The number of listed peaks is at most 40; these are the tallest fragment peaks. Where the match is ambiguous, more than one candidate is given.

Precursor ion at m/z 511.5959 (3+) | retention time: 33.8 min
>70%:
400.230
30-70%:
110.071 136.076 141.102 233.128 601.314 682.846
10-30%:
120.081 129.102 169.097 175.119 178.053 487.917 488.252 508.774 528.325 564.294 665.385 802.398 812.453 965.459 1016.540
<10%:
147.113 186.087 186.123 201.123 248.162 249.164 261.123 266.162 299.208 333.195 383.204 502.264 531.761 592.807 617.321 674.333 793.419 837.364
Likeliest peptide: APYGQGFFHKPAGR, probability 99%
Error: -1.7 ppm
Neutral mass: 1531.766 Da
Order taken from the database: G4-Q5, G6-F7, P11-G13
Peak identities:
immonium H: 110.071
immonium F: 120.081
immonium Y: 136.076
a2: 141.102
b2: 169.097
y1: 175.119
int. GQ: 186.087
int. PY-CO: 233.128
int. PY: 261.123
int. HK: 266.162
y6²⁺: 333.195
y4-NH3: 383.204
y4: 400.230
y13³⁺: 487.917
y13³⁺ 13C: 488.252
y9²⁺: 508.774
y5: 528.325
y10-NH3²⁺: 564.294
y11-NH3²⁺: 592.807
y11²⁺: 601.314
y6: 665.385
y12-NH3²⁺: 674.333
y12²⁺: 682.846
y7: 812.453
y9: 1016.540

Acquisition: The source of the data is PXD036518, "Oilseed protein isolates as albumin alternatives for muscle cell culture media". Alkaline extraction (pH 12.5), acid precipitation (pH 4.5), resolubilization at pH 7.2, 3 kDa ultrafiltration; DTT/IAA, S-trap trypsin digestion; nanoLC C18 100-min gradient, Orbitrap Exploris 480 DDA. Sample conditions: organism: Brassica napus; material: rapeseed protein isolate; extract: alkaline extraction, acid precipitation, soluble at pH 7.2, ultrafiltration 3 kDa. Digest: trypsin. Mass spectrometer: Orbitrap Exploris 480. Fragmentation method: HCD.